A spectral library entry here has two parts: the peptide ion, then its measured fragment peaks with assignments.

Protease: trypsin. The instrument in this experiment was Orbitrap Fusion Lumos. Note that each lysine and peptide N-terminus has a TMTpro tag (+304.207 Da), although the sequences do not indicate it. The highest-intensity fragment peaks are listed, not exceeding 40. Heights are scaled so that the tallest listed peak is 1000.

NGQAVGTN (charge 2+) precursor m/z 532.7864
149.045	61
159.076	66 int(GT)
167.055	104
216.098	46 y2-H2O
221.083	135
225.042	233
226.822	200
234.108	94 y2
239.094	360
273.119	296 y3-H2O
293.667	57
294.159	52
299.061	152
302.673	60
305.215	27 cleaved tag
314.182	29
329.185	34
335.884	18
338.191	91
355.069	33
372.189	32 y4-H2O
419.258	107 b1
476.279	135 b2
489.277	29
493.304	135
576.341	101 a3
587.311	28 b3-NH3
604.337	680 b3
647.379	137 a4
658.346	68 b4-NH3
675.374	1000 b4
729.417	25
745.211	25
746.449	94 a5
757.413	34 b5-NH3
774.442	213 b5
831.468	101 b6
907.463	25
967.025	18
Chance of being right: 99%

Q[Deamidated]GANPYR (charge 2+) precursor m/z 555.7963
175.118	228 y1
200.187	23
201.048	26
226.826	250
233.128	75
261.123	73
278.148	29
305.214	27 cleaved tag
321.155	58 y2-NH3
375.201	44
390.636	27
418.207	339 y3-NH3
434.256	65 b1
435.232	176 y3
471.333	24
476.980	39
480.183	31
491.277	63 b2
515.223	34
532.252	130 y4-NH3
534.320	40 a3
562.314	100 b3
620.321	30
631.332	39
648.362	57 a4
676.357	530 b4
676.430	30
677.334	293 y6
745.254	39
773.409	42 b5
823.175	28
863.391	29
878.412	45
881.421	50
932.420	130
938.444	190
949.447	1000
952.456	314
955.467	885
1046.323	25
Chance of being right: 99%

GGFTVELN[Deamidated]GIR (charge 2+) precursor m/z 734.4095
158.092	24 y1-NH3
175.119	106 y1
226.822	150
233.180	28
305.214	32 cleaved tag
310.188	33
328.198	35 y3-NH3
345.224	875 y3
362.237	35 b1
374.717	28
419.257	31 b2
443.225	33 y4-NH3
448.245	22
460.251	20 y4
538.330	21 a3
566.326	48 b3
573.334	106 y5
667.373	105 b4
702.377	24 y6
712.396	25
725.402	44 parent-H2O^2
748.430	20 b5-H2O
766.441	89 b5
895.483	141 b6
902.492	28 y8
1008.568	25 b7
1049.564	21 y9
1106.586	42 y10
1123.594	229 b8
1163.607	41
1180.613	57 b9
1235.644	51
1289.656	80
1290.655	92
1293.672	42
1306.676	415
1307.675	1000
1311.686	312
1335.672	35
1336.675	56
Chance of being right: 99%

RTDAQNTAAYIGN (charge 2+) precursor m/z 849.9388
136.075	78 imm(Y)
190.082	32 y2
226.824	51
249.159	54 int(YI-CO)
277.154	24 int(YI)
303.166	38 y3
339.197	27
495.767	37 b6^2
532.293	65
537.286	28 b7-H2O^2
546.291	141 b7^2
559.796	50
564.291	26
567.812	62
572.803	63 b8-H2O^2
581.809	426 b8^2
603.330	72
608.815	38 b9-NH3^2
616.829	30
617.327	1000 b9^2
677.389	58 b3
684.861	140
698.859	444 b10^2
741.404	21
755.400	69 b11^2
783.910	29 b12^2
841.425	57 parent-NH3^2
990.527	21 b6
1091.577	23 b7
1134.617	39 a8
1162.611	43 b8
1205.654	90 a9
1233.648	146 b9
1368.717	95 a10
1396.711	105 b10
1481.804	21
1520.701	23
1526.722	27
1537.732	38
1543.754	33
Chance of being right: 99%